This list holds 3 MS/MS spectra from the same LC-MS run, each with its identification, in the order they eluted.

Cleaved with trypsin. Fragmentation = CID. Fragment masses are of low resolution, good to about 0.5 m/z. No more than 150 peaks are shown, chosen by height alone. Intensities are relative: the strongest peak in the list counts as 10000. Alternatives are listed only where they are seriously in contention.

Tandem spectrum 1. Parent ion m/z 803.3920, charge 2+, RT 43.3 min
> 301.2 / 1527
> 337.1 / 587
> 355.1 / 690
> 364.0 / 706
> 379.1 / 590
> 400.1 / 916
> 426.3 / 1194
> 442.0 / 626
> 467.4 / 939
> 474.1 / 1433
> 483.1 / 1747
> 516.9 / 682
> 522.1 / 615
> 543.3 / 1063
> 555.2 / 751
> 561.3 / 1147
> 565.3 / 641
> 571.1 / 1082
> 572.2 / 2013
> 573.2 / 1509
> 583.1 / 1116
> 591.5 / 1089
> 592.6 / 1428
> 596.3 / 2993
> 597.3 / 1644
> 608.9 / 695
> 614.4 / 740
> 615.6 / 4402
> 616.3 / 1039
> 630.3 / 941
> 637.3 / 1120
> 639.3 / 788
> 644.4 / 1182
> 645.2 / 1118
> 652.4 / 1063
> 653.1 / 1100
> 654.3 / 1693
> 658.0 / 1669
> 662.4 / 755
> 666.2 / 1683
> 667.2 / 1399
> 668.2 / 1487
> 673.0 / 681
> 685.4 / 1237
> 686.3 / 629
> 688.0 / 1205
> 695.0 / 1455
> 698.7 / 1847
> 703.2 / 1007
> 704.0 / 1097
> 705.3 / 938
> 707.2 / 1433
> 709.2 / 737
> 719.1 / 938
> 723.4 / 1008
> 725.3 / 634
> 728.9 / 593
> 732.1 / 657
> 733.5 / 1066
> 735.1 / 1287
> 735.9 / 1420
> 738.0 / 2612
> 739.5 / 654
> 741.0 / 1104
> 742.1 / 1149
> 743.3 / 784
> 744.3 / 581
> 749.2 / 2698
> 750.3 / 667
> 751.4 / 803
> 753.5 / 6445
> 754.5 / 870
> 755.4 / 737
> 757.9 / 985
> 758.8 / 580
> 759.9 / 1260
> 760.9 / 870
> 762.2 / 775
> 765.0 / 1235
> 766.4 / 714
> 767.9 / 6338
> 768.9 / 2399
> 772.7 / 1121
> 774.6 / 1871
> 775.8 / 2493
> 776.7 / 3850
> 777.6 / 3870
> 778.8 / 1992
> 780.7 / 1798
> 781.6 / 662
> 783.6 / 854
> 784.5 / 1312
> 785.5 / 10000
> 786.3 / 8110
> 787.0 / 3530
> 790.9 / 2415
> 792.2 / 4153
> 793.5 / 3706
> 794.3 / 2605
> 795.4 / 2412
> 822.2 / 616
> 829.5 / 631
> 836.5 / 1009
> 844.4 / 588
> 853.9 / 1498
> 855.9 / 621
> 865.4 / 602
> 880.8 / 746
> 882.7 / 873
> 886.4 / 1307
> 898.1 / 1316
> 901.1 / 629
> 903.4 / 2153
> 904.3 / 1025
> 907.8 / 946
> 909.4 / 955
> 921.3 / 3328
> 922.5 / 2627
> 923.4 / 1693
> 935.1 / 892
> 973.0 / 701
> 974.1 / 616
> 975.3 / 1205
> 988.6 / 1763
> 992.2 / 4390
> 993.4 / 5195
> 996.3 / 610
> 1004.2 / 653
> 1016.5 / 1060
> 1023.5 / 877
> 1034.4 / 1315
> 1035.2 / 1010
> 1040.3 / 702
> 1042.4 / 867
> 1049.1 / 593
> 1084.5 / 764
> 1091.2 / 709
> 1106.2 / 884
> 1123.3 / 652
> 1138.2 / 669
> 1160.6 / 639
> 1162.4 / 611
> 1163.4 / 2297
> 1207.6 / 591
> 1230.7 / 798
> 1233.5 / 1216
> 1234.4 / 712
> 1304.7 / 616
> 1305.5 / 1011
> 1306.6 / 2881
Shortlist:
#1 EATAAGLAEGYGDVGPK 99%
Theoretical neutral mass: 1604.7682 Da
Precursor mass error: +0.8 ppm
Bond coverage: 10 of 16
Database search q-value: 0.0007
Precursor neutral mass: 1604.769 Da
Peak identities:
- 301.2: y3
- 355.1: b4-H2O
- 400.1: y4
- 483.1: b6-H2O
- 555.2: y6-NH3
- 572.2: y6
- 596.3: b7-H2O
- 735.1: y7
- 792.2: y8
- 921.3: y9
- 992.2: y10
- 1034.4: b11
- 1035.2: b11 13C
- 1091.2: b12
- 1162.4: y12
- 1233.5: y13
- 1234.4: y13 13C
- 1305.5: b14

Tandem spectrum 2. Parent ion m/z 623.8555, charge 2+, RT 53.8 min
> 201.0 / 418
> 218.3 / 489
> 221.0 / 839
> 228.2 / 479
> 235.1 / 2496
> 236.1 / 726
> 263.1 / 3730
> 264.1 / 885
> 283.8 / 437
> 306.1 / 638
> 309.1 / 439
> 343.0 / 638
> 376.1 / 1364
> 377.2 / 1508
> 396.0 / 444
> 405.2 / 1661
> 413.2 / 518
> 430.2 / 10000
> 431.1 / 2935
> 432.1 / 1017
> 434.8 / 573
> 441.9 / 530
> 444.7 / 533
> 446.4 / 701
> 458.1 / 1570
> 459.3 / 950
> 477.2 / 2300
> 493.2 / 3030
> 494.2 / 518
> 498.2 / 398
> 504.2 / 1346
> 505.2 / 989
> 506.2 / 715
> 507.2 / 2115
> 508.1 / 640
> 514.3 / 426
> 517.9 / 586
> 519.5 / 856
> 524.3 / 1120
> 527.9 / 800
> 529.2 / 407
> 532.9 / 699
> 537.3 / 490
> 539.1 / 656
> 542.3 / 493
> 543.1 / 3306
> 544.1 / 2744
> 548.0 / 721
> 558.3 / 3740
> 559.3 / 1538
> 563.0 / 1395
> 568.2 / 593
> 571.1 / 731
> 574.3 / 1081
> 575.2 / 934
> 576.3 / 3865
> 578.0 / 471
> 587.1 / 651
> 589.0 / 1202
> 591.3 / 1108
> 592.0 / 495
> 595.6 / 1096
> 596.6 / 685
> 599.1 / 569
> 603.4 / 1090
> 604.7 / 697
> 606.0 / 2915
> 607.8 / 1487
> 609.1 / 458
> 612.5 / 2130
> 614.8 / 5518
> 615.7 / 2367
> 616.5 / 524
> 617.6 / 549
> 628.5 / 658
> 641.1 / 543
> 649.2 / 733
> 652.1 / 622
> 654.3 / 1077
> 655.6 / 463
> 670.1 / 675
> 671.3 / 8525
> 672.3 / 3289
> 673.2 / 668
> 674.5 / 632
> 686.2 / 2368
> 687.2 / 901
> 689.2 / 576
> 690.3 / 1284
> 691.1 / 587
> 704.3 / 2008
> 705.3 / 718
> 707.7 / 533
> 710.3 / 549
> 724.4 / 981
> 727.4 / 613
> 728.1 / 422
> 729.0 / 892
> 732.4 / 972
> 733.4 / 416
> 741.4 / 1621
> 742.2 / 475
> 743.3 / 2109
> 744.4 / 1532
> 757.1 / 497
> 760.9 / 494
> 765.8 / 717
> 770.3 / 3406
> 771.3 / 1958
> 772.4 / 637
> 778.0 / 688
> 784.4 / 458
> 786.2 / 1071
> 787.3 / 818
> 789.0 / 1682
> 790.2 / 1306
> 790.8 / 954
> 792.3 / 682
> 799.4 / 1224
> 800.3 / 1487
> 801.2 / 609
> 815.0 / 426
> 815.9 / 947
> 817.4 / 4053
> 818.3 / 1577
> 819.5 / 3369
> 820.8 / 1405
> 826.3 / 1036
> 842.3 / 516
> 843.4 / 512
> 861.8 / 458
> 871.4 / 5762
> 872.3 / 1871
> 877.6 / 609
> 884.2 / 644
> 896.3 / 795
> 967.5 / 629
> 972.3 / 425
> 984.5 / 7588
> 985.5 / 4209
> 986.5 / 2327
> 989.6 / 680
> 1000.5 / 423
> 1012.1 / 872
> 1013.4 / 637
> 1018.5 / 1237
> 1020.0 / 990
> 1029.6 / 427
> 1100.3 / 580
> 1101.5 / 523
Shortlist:
#1 VYLTVQLPDAK 99%
Theoretical neutral mass: 1245.6969 Da
Precursor mass error: -0.4 ppm
Bond coverage: 8 of 10
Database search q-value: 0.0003
Precursor neutral mass: 1245.696 Da
Peak identities:
- 201.0: y2-NH3
- 235.1: a2
- 263.1: b2
- 376.1: b3
- 430.2: y4
- 431.1: y4 13C
- 477.2: b4
- 493.2: y9^2
- 543.1: y5
- 558.3: b5-H2O
- 559.3: b5-H2O 13C
- 574.3: y10^2
- 576.3: b5
- 614.8: prec-H2O^2
- 654.3: y6-NH3
- 671.3: y6
- 672.3: y6 13C
- 704.3: b6
- 705.3: b6 13C
- 770.3: y7
- 771.3: y7 13C
- 799.4: b7-H2O
- 800.3: b7-NH3
- 801.2: b7-NH3 13C
- 817.4: b7
- 818.3: b7 13C
- 871.4: y8
- 872.3: y8 13C
- 984.5: y9
- 985.5: y9 13C
- 1029.6: b9

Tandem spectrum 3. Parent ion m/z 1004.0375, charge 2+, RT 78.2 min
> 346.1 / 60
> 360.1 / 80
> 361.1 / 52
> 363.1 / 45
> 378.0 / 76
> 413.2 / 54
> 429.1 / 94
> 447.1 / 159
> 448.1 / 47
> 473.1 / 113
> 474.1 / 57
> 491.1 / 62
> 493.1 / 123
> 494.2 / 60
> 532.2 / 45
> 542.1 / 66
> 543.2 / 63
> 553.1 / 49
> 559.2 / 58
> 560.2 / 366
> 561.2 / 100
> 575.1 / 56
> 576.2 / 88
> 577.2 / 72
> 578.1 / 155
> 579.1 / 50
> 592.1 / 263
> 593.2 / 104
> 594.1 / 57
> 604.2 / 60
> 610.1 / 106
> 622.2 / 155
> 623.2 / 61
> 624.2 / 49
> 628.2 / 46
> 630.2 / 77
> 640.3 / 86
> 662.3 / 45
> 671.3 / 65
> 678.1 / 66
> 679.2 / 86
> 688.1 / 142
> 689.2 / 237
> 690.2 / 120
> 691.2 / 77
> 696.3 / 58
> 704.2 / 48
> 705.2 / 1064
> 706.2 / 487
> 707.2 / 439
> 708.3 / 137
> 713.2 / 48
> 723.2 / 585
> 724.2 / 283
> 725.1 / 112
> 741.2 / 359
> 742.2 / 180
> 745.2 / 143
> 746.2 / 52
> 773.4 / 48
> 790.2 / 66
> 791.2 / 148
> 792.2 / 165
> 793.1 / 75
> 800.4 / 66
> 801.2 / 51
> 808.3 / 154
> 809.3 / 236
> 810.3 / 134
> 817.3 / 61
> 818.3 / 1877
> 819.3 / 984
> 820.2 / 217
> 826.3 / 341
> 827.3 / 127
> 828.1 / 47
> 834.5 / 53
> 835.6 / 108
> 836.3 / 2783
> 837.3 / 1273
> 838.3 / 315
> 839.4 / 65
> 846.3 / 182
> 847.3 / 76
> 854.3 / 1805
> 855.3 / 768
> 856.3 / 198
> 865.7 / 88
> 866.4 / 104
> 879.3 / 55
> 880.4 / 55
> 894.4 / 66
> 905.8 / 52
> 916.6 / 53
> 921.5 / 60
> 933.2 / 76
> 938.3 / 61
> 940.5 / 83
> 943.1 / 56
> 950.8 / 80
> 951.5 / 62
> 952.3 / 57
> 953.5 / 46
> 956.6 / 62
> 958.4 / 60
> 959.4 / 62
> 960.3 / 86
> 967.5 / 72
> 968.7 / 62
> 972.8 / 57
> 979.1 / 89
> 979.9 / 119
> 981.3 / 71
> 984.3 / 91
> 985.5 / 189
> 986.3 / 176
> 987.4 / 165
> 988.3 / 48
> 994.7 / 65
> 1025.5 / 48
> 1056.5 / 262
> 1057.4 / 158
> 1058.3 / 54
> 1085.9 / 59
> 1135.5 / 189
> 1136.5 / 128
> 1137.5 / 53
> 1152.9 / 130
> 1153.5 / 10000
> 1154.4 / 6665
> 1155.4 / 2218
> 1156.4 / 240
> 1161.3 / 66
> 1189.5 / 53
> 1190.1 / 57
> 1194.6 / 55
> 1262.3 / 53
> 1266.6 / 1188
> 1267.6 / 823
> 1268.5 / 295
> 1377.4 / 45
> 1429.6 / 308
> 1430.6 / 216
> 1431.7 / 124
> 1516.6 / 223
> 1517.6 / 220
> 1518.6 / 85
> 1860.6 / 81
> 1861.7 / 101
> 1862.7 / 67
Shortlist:
#1 FETLSYLPPLTDEQLLK 99%
Theoretical neutral mass: 2006.0612 Da
Precursor mass error: -0.4 ppm
Bond coverage: 5 of 16
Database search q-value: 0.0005
Precursor neutral mass: 2006.060 Da
Peak identities:
- 560.2: b5-H2O
- 561.2: b5-H2O 13C
- 723.2: b6-H2O
- 741.2: b6
- 742.2: b6 13C
- 826.3: a7
- 836.3: b7-H2O
- 837.3: b7-H2O 13C
- 854.3: b7
- 855.3: b7 13C
- 1056.5: y9
- 1057.4: y9 13C
- 1153.5: y10
- 1154.4: y10 13C
- 1266.6: y11
- 1267.6: y11 13C
- 1429.6: y12
- 1430.6: y12 13C
- 1516.6: y13
- 1517.6: y13 13C